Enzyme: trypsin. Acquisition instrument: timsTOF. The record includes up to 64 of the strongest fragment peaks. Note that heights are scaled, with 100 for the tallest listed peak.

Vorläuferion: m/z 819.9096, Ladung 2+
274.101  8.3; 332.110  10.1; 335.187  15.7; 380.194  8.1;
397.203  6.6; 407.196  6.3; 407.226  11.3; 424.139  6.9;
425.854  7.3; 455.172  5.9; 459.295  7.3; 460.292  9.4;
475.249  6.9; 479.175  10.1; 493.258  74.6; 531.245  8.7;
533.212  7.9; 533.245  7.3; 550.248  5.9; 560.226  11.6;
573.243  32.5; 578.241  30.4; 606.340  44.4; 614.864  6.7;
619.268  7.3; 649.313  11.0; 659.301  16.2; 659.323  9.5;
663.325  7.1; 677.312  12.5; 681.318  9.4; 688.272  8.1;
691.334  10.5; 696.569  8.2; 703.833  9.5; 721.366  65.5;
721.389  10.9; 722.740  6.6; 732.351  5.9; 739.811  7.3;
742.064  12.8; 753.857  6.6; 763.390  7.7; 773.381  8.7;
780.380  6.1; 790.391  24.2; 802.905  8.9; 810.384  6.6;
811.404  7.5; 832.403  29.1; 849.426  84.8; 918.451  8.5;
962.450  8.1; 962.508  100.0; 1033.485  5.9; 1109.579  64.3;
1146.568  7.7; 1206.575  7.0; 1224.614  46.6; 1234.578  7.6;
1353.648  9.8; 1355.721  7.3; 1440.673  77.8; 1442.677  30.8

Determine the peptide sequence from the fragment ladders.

Taking the precursor at m/z 819.9096 with its charge of 2+, we get a neutral mass of 1637.805 Da.

y series, read from the C-terminus, starting from water plus a proton (19.018):
y 335.187: +316.169 = a gap (residues unknown)
y 493.258: +158.071 = possibly A + S, or G + T
y 606.340: +113.082 = L/I
y 721.366: +115.026 = D
y 849.426: +128.060 = Q
y 962.508: +113.082 = L/I
y 1109.579: +147.071 = F
y 1224.614: +115.035 = D
y 1353.648: +129.034 = E
y 1440.673: +87.025 = S
Difference between MH+ and the last y ion: 198.14 = a mass that would fit V + V

The b-ion series, read from the N-terminus, with a start of 1.007 (one proton):
b 677.312: +676.305 = a gap (residues unknown)
b 790.391: +113.079 = L/I
b 918.451: +128.060 = Q
b 1033.485: +115.034 = D
b 1146.568: +113.083 = L/I

Putting the steps together: <198.14>SEDFLQDL<158.071><316.169>. This is not a full sequence. Any L could be I.

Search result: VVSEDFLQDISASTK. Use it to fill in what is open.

198.14 Da is VV, whose residues add up to 198.137.
158.071 Da is SA, whose residues add up to 158.069.
316.169 Da is STK, whose residues add up to 316.175.
Whole peptide: calculated 1637.815 Da, measured 1637.805.

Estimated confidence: 99%
Ion assignments:
y_3 335.187
b_4-H2O 397.203
y_5-H2O 475.249
internal SEDF 479.175
y_5 493.258
y_6 606.340
a_6 649.313
b_6-H2O 659.301
b_6 677.312
y_7 721.366
b_7 790.391
precursor-NH3^2 811.404
y_8-NH3 832.403
y_8 849.426
b_8 918.451
y_9 962.508
b_9 1033.485
y_10 1109.579
b_10 1146.568
y_11-H2O 1206.575
y_11 1224.614
y_12 1353.648
y_13 1440.673